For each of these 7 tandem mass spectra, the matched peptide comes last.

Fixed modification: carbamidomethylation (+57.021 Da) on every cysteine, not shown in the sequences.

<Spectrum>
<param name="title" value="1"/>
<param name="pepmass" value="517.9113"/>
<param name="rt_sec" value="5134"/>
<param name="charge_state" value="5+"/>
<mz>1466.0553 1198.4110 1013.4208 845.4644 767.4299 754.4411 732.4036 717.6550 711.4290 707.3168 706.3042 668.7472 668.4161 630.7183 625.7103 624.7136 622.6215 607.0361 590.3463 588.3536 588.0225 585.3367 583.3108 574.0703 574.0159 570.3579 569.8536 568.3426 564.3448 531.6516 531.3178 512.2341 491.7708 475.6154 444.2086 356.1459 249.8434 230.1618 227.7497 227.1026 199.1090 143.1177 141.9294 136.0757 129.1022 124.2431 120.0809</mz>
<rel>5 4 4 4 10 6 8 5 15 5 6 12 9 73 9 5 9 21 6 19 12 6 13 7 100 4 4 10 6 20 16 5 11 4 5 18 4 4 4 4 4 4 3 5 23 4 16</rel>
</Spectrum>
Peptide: VKPEEIAVPRLQSPLNILERRK
Reliability: 90%
Mods: none
Precursor error: +0.9 ppm
What each peak is: {"y14(3+)": 574.02, "y16(3+)": 630.72, "y1-H2O": 129.10, "y15(3+)": 607.04, "y4": 588.35, "internal-PEE": 356.15, "y18(3+)": 711.43, "b5": 583.31, "y17(3+) isotope": 668.75, "b7": 767.43, "y17(3+)": 668.42, "y19(3+)": 754.44, "y3(2+)": 230.16, "internal-PE-CO": 199.11, "y4-H2O": 570.36, "y9(2+)": 569.85, "internal-PE": 227.10}

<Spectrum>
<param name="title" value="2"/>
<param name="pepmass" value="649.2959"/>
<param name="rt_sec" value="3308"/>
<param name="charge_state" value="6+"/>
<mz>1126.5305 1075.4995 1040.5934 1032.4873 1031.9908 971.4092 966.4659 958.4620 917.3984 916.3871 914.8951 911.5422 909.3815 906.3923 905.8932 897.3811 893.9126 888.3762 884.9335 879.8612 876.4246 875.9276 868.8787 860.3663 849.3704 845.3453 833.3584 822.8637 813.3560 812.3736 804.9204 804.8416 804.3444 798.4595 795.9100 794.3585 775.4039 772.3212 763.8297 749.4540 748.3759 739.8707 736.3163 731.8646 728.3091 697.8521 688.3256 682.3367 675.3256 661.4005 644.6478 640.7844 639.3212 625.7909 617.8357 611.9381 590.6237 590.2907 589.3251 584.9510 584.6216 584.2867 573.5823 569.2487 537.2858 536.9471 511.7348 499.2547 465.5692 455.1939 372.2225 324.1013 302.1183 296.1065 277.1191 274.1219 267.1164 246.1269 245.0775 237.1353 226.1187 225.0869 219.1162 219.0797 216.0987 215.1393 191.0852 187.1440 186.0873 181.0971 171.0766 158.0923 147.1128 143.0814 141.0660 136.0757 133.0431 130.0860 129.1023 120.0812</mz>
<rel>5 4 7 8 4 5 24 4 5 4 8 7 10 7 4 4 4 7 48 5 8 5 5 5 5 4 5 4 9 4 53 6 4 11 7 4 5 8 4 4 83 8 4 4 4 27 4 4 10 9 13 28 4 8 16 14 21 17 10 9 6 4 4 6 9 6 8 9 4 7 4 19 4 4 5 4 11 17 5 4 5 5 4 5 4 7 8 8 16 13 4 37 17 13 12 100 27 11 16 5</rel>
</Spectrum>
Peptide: NATIVHTDDKDADDETSMYCITCGHEIHSRTAVK
Reliability: 90%
Mods: only the fixed ones
Precursor error: +0.3 ppm
What each peak is: {"imm Y": 136.08, "y13(2+)": 748.38, "y14(2+)": 804.92, "y15(2+)": 884.93, "a2": 158.09, "imm C(cam)": 133.04, "y12(2+)": 697.85, "y16(2+)": 966.47, "y15(3+) isotope": 590.62, "internal-YC": 324.10, "y1": 147.11, "y15(3+)": 590.29, "internal-CI-CO": 246.13, "b2": 186.09, "y11(2+)": 617.84, "y1-H2O": 129.10, "y16(3+)": 644.65, "y7": 798.46, "y1-NH3": 130.09, "y10(2+)": 589.33, "y6": 661.40, "y14(3+) isotope": 537.29, "y13(3+)": 499.25, "y17(2+) isotope": 1032.49, "internal-SM-CO": 191.09, "internal-TI-CO": 187.14, "y15-NH3(2+)": 876.42, "b17(2+)": 914.90, "y8": 911.54, "internal-TI": 215.14, "y9": 1040.59, "y14-H2O(2+)": 795.91, "b17-H2O(2+) isotope": 906.39, "y14(3+)": 536.95, "internal-DE": 245.08, "b18-H2O(2+)": 971.41, "y15-H2O(2+)": 875.93, "internal-SM": 219.08, "b17-H2O(2+)": 905.89, "y18(2+)": 1075.50, "internal-CI": 274.12, "y17(2+)": 1031.99, "y17(3+)": 688.33, "internal-VH": 237.14, "internal-YC-CO": 296.11, "y12(3+)": 465.57}

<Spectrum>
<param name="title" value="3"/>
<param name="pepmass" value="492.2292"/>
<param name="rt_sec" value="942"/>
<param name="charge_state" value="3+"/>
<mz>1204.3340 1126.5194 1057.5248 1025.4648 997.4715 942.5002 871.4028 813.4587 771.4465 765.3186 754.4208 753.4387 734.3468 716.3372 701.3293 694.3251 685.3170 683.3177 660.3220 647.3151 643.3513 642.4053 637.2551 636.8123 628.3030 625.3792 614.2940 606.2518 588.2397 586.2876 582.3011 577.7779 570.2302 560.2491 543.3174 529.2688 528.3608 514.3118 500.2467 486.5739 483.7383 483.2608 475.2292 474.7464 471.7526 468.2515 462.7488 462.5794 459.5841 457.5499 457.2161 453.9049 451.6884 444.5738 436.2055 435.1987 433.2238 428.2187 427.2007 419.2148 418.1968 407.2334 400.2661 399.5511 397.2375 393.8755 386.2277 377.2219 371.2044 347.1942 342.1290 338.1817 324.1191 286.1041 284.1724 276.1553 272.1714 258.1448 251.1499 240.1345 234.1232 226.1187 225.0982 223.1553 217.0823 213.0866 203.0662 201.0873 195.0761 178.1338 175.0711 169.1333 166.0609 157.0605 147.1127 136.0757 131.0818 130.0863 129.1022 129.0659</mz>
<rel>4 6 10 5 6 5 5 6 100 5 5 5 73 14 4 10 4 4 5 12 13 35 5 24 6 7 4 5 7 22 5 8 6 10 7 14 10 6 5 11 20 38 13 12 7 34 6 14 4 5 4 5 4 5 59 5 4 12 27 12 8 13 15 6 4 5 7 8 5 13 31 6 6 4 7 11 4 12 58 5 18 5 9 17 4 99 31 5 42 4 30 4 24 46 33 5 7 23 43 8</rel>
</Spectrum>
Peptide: SDTNDENRPVAEK
Reliability: 99%
Mods: none
Precursor error: -2.6 ppm
What each peak is: {"y1-H2O": 129.10, "y1": 147.11, "b2": 203.07, "a2": 175.07, "y11(2+)": 636.81, "y1-NH3": 130.09, "y10(2+)": 586.29, "y9(2+)": 529.27, "y3": 347.19, "y7(2+)": 407.23, "y2-H2O": 258.14, "y2": 276.16, "y12(2+)": 694.33, "y9": 1057.52, "y10-NH3(2+)": 577.78, "y8(2+)": 471.75, "y5": 543.32, "y11-NH3(2+)": 628.30, "y7": 813.46, "y8-H2O(2+)": 462.75, "y8": 942.50, "y12-H2O(2+)": 685.32, "b3-H2O": 286.10}

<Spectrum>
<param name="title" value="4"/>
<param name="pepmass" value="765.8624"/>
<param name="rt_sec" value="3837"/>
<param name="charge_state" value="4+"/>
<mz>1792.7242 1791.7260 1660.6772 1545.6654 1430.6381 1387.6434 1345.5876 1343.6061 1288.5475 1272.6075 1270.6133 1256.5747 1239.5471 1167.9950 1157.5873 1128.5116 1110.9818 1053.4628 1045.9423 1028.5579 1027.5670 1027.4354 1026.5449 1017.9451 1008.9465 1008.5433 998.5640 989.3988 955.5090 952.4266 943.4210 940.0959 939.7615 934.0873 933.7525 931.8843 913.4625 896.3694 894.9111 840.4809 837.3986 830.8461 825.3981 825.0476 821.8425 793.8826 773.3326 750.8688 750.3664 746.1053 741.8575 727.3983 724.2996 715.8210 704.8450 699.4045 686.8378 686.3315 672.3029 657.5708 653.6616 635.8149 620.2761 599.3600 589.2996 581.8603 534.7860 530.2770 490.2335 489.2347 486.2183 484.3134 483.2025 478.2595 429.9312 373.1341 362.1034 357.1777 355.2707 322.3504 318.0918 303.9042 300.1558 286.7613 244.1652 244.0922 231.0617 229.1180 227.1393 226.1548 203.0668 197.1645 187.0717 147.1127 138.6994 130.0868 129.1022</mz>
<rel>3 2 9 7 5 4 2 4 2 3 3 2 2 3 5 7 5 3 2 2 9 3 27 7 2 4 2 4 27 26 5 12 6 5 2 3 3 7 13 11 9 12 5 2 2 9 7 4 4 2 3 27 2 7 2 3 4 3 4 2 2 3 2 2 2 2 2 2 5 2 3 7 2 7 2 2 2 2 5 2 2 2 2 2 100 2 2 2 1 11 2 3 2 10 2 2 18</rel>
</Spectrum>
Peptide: KLLEGGEIDAMDDSSQTSDSRVHVMDPK
Reliability: 99%
Mods: none
Precursor error: +1.0 ppm
What each peak is: {"y2": 244.17, "b9": 955.51, "b10": 1026.54, "b7": 727.40, "y17(2+)": 952.43, "y1-H2O": 129.10, "y16(2+)": 894.91, "b26(3+) isotope": 940.10, "y2-H2O": 226.15, "b8": 840.48, "y1": 147.11, "y15(2+)": 837.40, "y14(2+)": 793.88, "y18(2+)": 1017.95, "b9(2+)": 478.26, "b4": 484.31, "b26(3+)": 939.76, "y20(2+)": 1110.98, "y17-H2O(2+)": 943.42, "b3": 355.27, "y4": 490.23, "b11": 1157.59, "y13(2+) isotope": 750.87, "b10-H2O": 1008.54, "y12(2+) isotope": 686.84, "y13(2+)": 750.37, "b13": 1387.64, "y11(2+)": 635.81, "b12": 1272.61, "y12(2+)": 686.33, "y13-NH3(2+)": 741.86, "y19(2+)": 1053.46, "a7": 699.40, "y11": 1270.61, "internal-LEGG": 357.18, "y1-NH3": 130.09, "internal-HVMD": 483.20, "internal-MDD": 362.10, "y18-H2O(2+)": 1008.95, "y9(2+)": 534.79, "internal-EGG": 244.09, "internal-DD": 231.06, "y5": 589.30, "internal-LEG": 300.16, "internal-EGGE": 373.13, "internal-DS": 203.07, "internal-ID": 229.12, "internal-DDS": 318.09, "internal-EG": 187.07, "y2-NH3": 227.14}

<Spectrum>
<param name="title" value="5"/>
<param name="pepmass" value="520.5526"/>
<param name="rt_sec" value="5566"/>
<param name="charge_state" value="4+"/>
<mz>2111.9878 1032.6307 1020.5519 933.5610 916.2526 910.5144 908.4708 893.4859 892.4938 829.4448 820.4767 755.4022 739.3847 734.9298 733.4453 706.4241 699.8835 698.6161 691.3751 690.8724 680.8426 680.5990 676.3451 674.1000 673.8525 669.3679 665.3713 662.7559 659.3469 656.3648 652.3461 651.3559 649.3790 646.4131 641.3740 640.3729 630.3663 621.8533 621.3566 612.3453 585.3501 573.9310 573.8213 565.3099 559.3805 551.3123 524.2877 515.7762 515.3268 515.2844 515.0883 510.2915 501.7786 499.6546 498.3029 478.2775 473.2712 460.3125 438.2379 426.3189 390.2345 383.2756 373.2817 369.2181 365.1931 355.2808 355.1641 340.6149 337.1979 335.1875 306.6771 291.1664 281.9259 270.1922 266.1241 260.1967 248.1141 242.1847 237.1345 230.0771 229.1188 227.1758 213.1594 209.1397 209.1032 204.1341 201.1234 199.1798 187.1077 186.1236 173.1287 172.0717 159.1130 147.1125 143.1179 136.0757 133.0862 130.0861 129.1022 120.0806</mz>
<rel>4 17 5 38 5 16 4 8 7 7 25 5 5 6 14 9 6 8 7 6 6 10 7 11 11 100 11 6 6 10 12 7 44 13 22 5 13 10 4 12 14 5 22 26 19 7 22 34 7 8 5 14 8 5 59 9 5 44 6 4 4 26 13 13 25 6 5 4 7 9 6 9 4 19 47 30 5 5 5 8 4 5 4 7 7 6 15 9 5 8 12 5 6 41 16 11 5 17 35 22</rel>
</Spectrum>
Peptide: RLIDNGLGAHVLSSSVSLLK
Reliability: 99%
Mods: none
Precursor error: -1.7 ppm
What each peak is: {"b6": 669.37, "b4": 498.30, "internal-GAH": 266.12, "y4": 460.31, "y13(2+)": 649.38, "y1": 147.11, "y9": 933.56, "y1-H2O": 129.10, "b10-NH3(2+)": 515.78, "y2": 260.20, "b11-NH3(2+)": 565.31, "b3": 383.28, "internal-GAHV": 365.19, "y8": 820.48, "b10(2+)": 524.29, "b11(2+)": 573.82, "a6": 641.37, "b2": 270.19, "y5": 559.38, "y1-NH3": 130.09, "y10": 1032.63, "b9": 910.51, "internal-LS": 201.12, "y7": 733.45, "y11(2+)": 585.35, "b12(2+)": 630.37, "y6": 646.41, "y3": 373.28, "internal-LS-CO": 173.13, "b5": 612.35, "b6-NH3": 652.35, "b13-NH3(2+)": 665.37, "b12-NH3(2+)": 621.85, "b6(2+)": 335.19, "internal-LI-CO": 199.18, "b10-H2O(2+)": 515.28, "internal-DN": 230.08, "b9-NH3": 893.49, "b6-H2O": 651.36, "b9-H2O": 892.49, "internal-AH": 209.10, "internal-HV-CO": 209.14, "internal-SV-CO": 159.11, "a3": 355.28, "b5(2+)": 306.68, "internal-HV": 237.13, "y2-H2O": 242.18, "internal-SV": 187.11, "internal-NG": 172.07, "y13-H2O(2+)": 640.37, "internal-LI": 227.18, "internal-VL": 213.16, "b12-H2O(2+)": 621.36, "internal-ID": 229.12}

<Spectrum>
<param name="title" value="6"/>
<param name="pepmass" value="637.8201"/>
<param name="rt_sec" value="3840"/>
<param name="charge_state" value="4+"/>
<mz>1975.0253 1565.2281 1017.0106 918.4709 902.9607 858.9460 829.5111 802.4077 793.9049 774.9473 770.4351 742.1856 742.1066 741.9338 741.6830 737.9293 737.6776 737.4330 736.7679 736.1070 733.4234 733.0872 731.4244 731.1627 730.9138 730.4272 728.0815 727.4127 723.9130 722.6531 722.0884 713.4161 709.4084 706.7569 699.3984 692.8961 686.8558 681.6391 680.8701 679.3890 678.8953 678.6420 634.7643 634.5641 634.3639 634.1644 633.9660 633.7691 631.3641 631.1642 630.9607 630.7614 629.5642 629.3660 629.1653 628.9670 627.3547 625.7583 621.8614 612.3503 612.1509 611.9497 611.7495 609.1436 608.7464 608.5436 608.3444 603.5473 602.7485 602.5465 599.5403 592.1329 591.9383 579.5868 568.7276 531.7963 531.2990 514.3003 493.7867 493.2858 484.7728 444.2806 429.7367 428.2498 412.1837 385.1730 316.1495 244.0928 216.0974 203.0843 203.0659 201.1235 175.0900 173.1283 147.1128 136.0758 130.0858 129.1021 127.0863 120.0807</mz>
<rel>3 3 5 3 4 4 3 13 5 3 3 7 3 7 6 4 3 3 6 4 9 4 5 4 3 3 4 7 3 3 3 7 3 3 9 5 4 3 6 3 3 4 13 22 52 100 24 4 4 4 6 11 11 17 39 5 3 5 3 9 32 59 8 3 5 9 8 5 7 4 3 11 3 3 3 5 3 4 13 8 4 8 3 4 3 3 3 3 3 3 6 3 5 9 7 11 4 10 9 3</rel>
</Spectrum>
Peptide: SDLSINDSINESSEIDKKEPLSK
Reliability: 90%
Mods: none
Precursor error: -1.5 ppm
What each peak is: {"y14(2+)": 802.41, "y1-H2O": 129.10, "y4": 444.28, "y1": 147.11, "b2": 203.07, "y12(2+)": 680.87, "y18(2+)": 1017.01, "y14-NH3(2+)": 793.90, "y15(2+)": 858.95, "y1-NH3": 130.09, "b3": 316.15, "b4-H2O": 385.17, "y7": 829.51}

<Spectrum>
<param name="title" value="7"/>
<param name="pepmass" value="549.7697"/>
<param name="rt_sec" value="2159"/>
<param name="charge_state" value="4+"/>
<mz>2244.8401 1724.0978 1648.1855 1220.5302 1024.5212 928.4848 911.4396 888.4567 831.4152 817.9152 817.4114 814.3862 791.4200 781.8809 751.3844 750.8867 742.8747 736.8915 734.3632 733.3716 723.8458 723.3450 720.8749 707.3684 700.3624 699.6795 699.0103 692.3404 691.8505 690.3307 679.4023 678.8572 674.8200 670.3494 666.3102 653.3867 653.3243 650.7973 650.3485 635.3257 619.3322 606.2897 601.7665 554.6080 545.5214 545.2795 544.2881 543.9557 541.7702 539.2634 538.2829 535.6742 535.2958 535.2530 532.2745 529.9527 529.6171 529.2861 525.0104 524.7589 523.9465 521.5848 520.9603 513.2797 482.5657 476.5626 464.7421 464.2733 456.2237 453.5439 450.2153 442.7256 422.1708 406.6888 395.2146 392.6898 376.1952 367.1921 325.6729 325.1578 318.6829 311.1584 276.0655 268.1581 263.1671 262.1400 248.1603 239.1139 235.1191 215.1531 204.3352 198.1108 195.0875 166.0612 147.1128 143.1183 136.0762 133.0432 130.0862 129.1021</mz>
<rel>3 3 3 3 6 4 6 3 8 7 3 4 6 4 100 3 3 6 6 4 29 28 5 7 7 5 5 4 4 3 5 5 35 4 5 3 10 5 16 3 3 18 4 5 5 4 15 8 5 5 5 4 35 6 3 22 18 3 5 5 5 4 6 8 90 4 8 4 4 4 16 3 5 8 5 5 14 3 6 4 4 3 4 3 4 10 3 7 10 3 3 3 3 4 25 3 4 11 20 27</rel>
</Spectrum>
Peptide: THRLQDPHEREYVLCDK
Reliability: 99%
Mods: only the fixed ones
Precursor error: -2.0 ppm
What each peak is: {"b6": 751.38, "y11(3+)": 482.57, "y10(2+)": 674.82, "y11(2+) isotope": 723.85, "y11(2+)": 723.35, "y1-H2O": 129.10, "y1": 147.11, "y1-NH3": 130.09, "y9(2+)": 606.29, "y10(3+)": 450.22, "b6(2+)": 376.20, "imm C(cam)": 133.04, "y15(3+)": 653.32, "internal-PH": 235.12, "y2": 262.14, "b13(2+)": 831.42, "internal-RLQD": 513.28, "b2": 239.11, "y4": 535.25, "b6-NH3": 734.36, "y3": 422.17, "y16(3+)": 699.01, "b13(3+)": 554.61, "b3": 395.21, "y10-NH3(2+)": 666.31, "y8(2+)": 541.77, "internal-CD": 276.07, "b12(3+)": 521.58, "b5(2+)": 318.68, "b12(2+)": 781.88, "imm Y": 136.08, "b6-H2O": 733.37, "b3(2+)": 198.11, "b6-H2O(2+)": 367.19, "b5-NH3": 619.33}

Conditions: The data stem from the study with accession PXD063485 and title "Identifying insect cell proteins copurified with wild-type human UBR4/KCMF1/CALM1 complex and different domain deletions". Material from Trichoplusia ni was analysed. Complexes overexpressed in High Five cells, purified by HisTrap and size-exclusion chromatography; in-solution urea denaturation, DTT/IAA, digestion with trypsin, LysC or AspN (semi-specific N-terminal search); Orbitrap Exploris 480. Sample conditions: strain: High Five cells; material: purified recombinant human UBR4/KCMF1/CALM1 complex with copurified insect proteins; extract: HisTrap affinity and size-exclusion purification. Proteolysis: trypsin. Instrument and fragmentation method: Orbitrap Exploris 480, HCD.